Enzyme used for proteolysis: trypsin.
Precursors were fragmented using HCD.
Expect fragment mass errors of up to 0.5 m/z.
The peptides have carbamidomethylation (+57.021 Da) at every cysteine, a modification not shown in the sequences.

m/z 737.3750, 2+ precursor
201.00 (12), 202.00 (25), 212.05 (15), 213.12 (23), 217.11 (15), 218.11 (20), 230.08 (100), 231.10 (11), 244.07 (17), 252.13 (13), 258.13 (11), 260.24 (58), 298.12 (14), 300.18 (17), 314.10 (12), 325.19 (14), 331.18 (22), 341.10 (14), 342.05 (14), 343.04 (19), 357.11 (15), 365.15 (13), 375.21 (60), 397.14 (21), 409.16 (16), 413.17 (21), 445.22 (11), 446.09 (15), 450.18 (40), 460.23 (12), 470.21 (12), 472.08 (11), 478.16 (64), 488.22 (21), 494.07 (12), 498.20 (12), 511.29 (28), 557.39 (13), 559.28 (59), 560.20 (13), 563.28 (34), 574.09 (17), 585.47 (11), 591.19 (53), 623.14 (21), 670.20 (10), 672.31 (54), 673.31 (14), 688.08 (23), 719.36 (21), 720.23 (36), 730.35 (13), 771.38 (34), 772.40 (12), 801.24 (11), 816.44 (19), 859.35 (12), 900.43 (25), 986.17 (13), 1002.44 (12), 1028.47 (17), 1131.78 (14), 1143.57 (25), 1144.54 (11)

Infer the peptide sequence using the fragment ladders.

At charge 2+, a precursor m/z of 737.3750 gives a neutral mass of 1472.735 Da.

Stepping through the y ions from the C-terminus, beginning from water plus a proton (19.018):
y2 260.24: +241.22 = a gap that fits K/Q + L/I (order open)
y3 375.21: +114.97 = D
y4 488.22: +113.01 = L/I
y5 559.28: +71.06 = A
y6 672.31: +113.03 = L/I
y7 771.38: +99.07 = V
y8 900.43: +129.05 = E
y9 1028.47: +128.04 = K/Q
y10 1143.57: +115.10 = D
MH+ - last y ion: 330.17 = a stretch of undetermined residues

We read the b series from the N-terminus, starting from a proton (1.007):
b2 230.08: +229.07 = a gap that fits D + N, or K/Q + T (order open)
b3 331.18: +101.10 = T
b4 446.09: +114.91 = D
b5 574.09: +128.00 = K/Q

Together the steps give [229.07]TD(K/Q)EVLALD[241.22], with each open stretch written as its mass. L stands for leucine or isoleucine, which have the same mass.

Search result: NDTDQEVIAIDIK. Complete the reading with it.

229.07 Da is ND, whose residues add up to 229.070.
241.22 Da is IK, whose residues add up to 241.179.
Total: 1472.736 Da calculated, 1472.735 Da from the precursor.

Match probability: 99%
Assignments:
202.00 → a2
212.05 → b2-H2O
213.12 → b2-NH3
230.08 → b2
260.24 → y2
314.10 → b3-NH3
331.18 → b3
357.11 → y3-H2O
375.21 → y3
446.09 → b4
470.21 → y4-H2O
488.22 → y4
559.28 → y5
560.20 → y5 iso1
574.09 → b5
672.31 → y6
673.31 → y6 iso1
771.38 → y7
772.40 → y7 iso1
900.43 → y8
1028.47 → y9
1143.57 → y10
1144.54 → y10 iso1